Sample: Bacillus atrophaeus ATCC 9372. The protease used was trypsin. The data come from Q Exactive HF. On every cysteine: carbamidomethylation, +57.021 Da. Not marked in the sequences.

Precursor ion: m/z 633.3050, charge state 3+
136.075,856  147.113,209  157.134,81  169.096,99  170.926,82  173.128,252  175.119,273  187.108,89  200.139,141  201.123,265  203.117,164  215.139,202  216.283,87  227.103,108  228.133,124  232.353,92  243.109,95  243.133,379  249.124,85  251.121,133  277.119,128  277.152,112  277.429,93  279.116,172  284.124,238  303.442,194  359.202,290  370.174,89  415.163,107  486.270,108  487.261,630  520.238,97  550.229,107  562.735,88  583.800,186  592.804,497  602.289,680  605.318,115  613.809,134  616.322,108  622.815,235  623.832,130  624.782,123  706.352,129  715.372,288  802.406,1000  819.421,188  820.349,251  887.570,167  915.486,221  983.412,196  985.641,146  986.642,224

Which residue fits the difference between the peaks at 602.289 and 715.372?
The gap comes to 113.083. The residue that fits is leucine or isoleucine (L/I), residue mass 113.084.

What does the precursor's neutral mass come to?
Subtract 1.00728 from the m/z and multiply the result by 3: 1896.893 Da.

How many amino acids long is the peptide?
16 residues long.

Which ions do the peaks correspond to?
136.075 -> immonium Y | 173.128 -> internal LS-CO | 175.119 -> y1+ | 201.123 -> internal LS | 215.139 -> a2+ | 227.103 -> internal PE | 243.133 -> b2+ | 277.152 -> internal YL | 284.124 -> internal PEG | 359.202 -> y3+ | 415.163 -> internal PEGM | 487.261 -> y4+ | 602.289 -> y5+ | 715.372 -> y6+ | 802.406 -> y7+ | 820.349 -> b7+ | 915.486 -> y8+ | 983.412 -> b8+

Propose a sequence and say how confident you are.
* IEYPEGMYLSIDQPSR: very high, 99%

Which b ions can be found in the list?
b2, b7 and b8.